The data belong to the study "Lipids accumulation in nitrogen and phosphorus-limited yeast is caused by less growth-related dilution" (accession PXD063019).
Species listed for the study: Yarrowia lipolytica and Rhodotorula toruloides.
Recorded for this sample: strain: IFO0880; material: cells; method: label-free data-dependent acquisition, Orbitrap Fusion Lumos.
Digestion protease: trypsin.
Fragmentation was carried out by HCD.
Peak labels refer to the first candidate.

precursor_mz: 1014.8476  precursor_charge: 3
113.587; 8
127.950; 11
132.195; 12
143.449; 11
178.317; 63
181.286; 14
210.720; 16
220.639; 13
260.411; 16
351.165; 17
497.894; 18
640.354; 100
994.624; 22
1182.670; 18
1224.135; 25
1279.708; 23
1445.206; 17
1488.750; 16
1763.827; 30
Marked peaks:
| m/z | ion |
|---|---|
| 1279.71 | y12+ |
| 640.35 | y12++ |
| 1224.14 | y23++ |
| 351.17 | b4+ |
| 1763.83 | b18+ |
Peptide call: (pyro)-QPAASSAPFVRPSSDPNAPPPSKPPTMSLK
Posterior probability: 0.60
Competing matches: none
Precursor neutral mass: 3041.521 Da